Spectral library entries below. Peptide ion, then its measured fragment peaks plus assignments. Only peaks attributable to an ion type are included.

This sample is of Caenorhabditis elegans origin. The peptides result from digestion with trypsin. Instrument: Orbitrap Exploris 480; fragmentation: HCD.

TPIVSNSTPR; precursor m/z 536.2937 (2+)
-----
171.112(33) a2
175.118(23) y1
181.096(5) b2-H2O
183.148(34) internal PI-CO
187.107(14) internal VS
199.107(34) b2
211.144(22) internal PI
272.170(9) y2
294.184(8) b3-H2O
310.212(5) internal PIV
312.191(36) b3
411.257(11) b4
460.246(7) y4
485.769(32) y9^2
574.289(14) y5
595.313(5) b6-NH3
661.323(99) y6
760.392(100) y7
873.477(53) y8
970.532(7) y9
-----
How sure: 99%

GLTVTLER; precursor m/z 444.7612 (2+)
-----
143.117(85) a2
158.092(3) y1-NH3
171.112(24) b2
173.127(33) internal TV-CO
175.118(26) y1
183.113(4) internal TV-H2O
197.128(8) internal LT-H2O
201.122(19) internal TV
215.137(6) internal LT
244.164(5) a3
254.148(16) b3-H2O
272.161(14) b3
287.134(6) y2-NH3
302.171(3) internal TVT
304.159(6) y2
350.699(13) y6-H2O^2
353.218(5) b4-H2O
371.233(3) b4
407.244(4) y7-H2O^2
417.242(15) y3
435.754(8) prec-H2O^2
518.291(100) y4
617.359(36) y5
700.395(5) y6-H2O
701.382(3) y6-NH3
718.405(61) y6
-----
How sure: 99%

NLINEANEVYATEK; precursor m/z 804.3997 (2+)
-----
129.102(5) y1-H2O
136.075(4) Y immonium
147.112(7) y1
199.179(4) internal LI-CO
200.138(100) a2
211.107(3) b2-NH3
227.174(2) internal LI
228.133(81) b2
244.092(9) internal NE
258.145(3) y2-H2O
276.154(5) y2
315.128(4) internal NEA
323.206(5) b3-H2O
324.190(3) b3-NH3
341.217(37) b3
357.178(5) internal INE
377.201(10) y3
430.227(10) y4-H2O
448.238(13) y4
455.256(3) b4
567.275(3) b5-NH3
584.302(3) b5
593.295(3) y5-H2O
611.299(24) y5
710.369(12) y6
795.387(2) prec-H2O^2
821.399(2) y7-H2O
839.415(9) y7
953.452(19) y8
1007.463(3) y9-NH3
1024.488(26) y9
1153.535(14) y10
1249.560(4) y11-H2O
1250.556(7) y11-NH3
1267.572(63) y11
1363.642(3) y12-NH3
1380.659(23) y12
-----
How sure: 99%